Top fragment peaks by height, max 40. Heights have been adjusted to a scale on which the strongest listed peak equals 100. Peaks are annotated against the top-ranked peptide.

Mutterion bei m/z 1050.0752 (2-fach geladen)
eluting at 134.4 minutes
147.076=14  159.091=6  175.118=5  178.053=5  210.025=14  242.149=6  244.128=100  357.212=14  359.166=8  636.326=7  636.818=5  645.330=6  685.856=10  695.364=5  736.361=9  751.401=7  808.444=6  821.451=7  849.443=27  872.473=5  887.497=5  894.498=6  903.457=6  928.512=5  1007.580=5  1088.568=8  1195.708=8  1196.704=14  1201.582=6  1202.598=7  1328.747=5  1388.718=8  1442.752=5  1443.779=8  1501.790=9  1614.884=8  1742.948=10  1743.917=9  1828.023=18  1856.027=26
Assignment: none found

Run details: The study covers Homo sapiens and Mus musculus. The digesting enzyme was trypsin. Spectra from Q Exactive.